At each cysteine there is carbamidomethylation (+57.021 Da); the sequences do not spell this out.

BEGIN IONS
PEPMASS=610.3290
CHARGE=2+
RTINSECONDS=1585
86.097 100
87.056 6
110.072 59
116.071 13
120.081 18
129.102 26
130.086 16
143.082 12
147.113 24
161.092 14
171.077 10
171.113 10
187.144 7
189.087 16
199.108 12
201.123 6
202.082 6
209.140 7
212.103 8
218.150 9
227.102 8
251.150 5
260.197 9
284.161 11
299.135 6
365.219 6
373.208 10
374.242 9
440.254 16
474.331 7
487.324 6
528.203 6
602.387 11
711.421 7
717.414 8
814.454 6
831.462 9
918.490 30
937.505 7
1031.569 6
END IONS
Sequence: STISNDGATILK (99%)
Formula: C51H90N14O20 | Calculated mass: 1218.6456 Da | Precursor neutral mass: 1218.643 Da | Stretches of unproven order: S1-T2, G7-A8, T9-I10
Assignments:
m/z 86.097: immonium L/I
m/z 918.490: y9
m/z 129.102: y1-H2O
m/z 147.113: y1
m/z 130.086: y1-NH3
m/z 189.087: b2
m/z 161.092: a2
m/z 284.161: b3-H2O
m/z 602.387: y6
m/z 171.077: b2-H2O
m/z 831.462: y8
m/z 260.197: y2
m/z 717.414: y7
m/z 474.331: y4
m/z 201.123: int IS
m/z 1031.569: y10
m/z 202.082: int SN
m/z 87.056: immonium N

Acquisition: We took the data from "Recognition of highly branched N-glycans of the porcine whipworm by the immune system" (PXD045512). Taxon: Trichuris suis. The peptides result from digestion with trypsin. Spectra from Q Exactive.